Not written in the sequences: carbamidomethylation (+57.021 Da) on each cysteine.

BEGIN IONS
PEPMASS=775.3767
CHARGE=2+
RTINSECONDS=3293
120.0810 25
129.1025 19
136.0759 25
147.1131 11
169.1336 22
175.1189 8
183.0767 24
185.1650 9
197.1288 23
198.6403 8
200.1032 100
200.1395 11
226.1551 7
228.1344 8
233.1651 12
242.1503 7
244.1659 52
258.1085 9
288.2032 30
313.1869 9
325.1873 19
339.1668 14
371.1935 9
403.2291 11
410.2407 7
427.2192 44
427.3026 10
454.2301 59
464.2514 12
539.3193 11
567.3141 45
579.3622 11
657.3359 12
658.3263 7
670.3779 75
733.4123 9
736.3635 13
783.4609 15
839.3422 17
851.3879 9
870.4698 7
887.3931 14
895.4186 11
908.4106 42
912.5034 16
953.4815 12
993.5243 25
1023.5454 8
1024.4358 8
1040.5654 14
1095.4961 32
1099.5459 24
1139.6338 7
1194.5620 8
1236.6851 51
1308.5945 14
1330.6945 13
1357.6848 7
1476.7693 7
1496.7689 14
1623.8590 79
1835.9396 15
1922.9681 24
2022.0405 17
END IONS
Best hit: QLNVAEFTEDDIR
Match confidence: 0.90
Could also be: n/a
Modified residues: none; Molecular formula: C66H104N18O25; Mass error: -2.0 ppm; Explained intensity: 12%; Bond coverage: 7 of 12; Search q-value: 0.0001; Protein: Formate acetyltransferase (pflB, A0AAE6IX37); Protein positions: 198-210; Neutral mass: 1548.739 Da; Order not shown by the fragments: Q1-L2, A5-E6, F7-D10
What each peak is: imm. F 120.0810; y1 175.1189; b2 242.1503; y2 288.2032; b3-NH3 339.1668; y3 403.2291; y7 895.4186; y9 1095.4961; y10 1194.5620; y11 1308.5945

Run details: Experimental condition: organism: Treponema phagedenis; material: cell pellet. Digestion was done with trypsin. These spectra were measured on Q Exactive.